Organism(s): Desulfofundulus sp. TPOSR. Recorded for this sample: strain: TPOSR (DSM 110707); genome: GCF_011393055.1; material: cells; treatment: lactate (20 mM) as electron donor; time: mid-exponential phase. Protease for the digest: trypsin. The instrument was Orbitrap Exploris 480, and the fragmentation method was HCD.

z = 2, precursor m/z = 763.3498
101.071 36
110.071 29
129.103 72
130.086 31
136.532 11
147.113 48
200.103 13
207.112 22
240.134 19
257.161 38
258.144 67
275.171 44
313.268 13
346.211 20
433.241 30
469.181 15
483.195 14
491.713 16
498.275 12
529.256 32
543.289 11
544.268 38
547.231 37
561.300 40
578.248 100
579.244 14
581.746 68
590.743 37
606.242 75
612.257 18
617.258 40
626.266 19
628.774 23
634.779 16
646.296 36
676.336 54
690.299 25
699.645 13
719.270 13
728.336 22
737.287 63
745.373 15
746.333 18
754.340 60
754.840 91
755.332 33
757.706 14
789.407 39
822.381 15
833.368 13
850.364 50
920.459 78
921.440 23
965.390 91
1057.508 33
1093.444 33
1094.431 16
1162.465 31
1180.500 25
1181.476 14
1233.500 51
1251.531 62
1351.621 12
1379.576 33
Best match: AYD[Dehydrated]HHMLDQSAQK
Est. probability: 0.90
Alternative assignments: nothing close
Modified residues: dehydration on D3
Molecular formula: C65H96N20O21S
Monoisotopic mass: 1524.6780 Da
Backbone bonds with an ion: 10 of 12
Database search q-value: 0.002
From protein: Small ribosomal subunit protein uS10 (rpsJ, A0A1M6G7F8)
Protein positions: 12-24
Residues the ladder does not order: A1-Y2, D3-H4
Fragment matches: {"101.071": "imm Q", "110.071": "imm H", "129.103": "y1-18", "130.086": "y1-17", "147.113": "y1", "200.103": "int(AQ)", "207.112": "a2", "257.161": "y2-18", "258.144": "y2-17", "275.171": "y2", "346.211": "y3", "433.241": "y4", "469.181": "b4", "483.195": "b8^2+", "529.256": "y9^2+", "543.289": "y5-18", "544.268": "y5-17", "547.231": "b9^2+", "561.300": "y5", "578.248": "a5", "581.746": "b10-18^2+", "590.743": "b10^2+", "606.242": "b5", "617.258": "b11-18^2+", "626.266": "b11^2+", "646.296": "y11^2+", "676.336": "y6", "690.299": "b12^2+", "719.270": "b6-18", "737.287": "b6", "754.340": "parent-18^2+", "754.840": "parent-17^2+", "789.407": "y7", "850.364": "b7", "920.459": "y8", "965.390": "b8", "1057.508": "y9", "1093.444": "b9", "1162.465": "b10-18", "1180.500": "b10", "1233.500": "b11-18", "1251.531": "b11", "1379.576": "b12"}